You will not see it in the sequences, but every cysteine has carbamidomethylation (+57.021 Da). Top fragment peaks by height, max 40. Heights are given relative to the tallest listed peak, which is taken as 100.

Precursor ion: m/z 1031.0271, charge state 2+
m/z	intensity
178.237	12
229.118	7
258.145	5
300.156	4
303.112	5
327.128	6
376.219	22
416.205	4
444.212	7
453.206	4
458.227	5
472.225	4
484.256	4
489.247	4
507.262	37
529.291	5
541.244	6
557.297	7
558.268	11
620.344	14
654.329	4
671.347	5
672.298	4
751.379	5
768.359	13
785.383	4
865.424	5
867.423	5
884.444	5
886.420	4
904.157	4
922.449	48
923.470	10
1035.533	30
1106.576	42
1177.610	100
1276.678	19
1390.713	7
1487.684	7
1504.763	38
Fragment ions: y3 +TQK 376.219, y4 +M 507.262, y5 +I 620.344, y6 +M 751.379, y7 +N 865.424, y8 +G 922.449, y9 +L 1035.533, y10 +A 1106.576, y11 +A 1177.610, y12 +V 1276.678, y13 +N 1390.713, y14 +N 1504.763, b2 +LD 229.118, b3 +A 300.156, b5 +TG 458.227, b6 +V 557.297, b7 +N 671.347, b8 +N 785.383, b9 +V 884.444, y2-NH3 258.145, y4-H2O 489.247, b8-NH3 768.359, b9-NH3 867.423, int(GNM) 303.112
Assignment: LDATGVNNVAALGNMIMTQK, very strong
Modified residues: none
Formula: C86H149N25O29S2
Theoretical neutral mass: 2060.0394 Da
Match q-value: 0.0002
Neutral mass: 2060.040 Da
Residues whose order the peaks leave open: L1-D2, T4-G5, T18-K20

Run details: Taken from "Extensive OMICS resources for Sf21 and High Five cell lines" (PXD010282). Organisms in this study: Spodoptera frugiperda and Trichoplusia ni. Cell pellets lysed by sonication in RapiGest, reduced/alkylated, TCA precipitated, LysC/trypsin digested, HLB desalted, offline high-pH RP fractionation into 10 pooled fractions; nanoLC-MS/MS DDA HCD on Orbitrap Fusion Lumos. Sample details: strain: High Five; material: cells; extract: tryptic peptides, high pH reversed-phase prefractionated; method: MaxQuant Andromeda peak list, HCD FTMS. Protease for the digest: trypsin. The peak lists were processed by MaxQuant, which moves fragments of known charge to their 1+ m/z.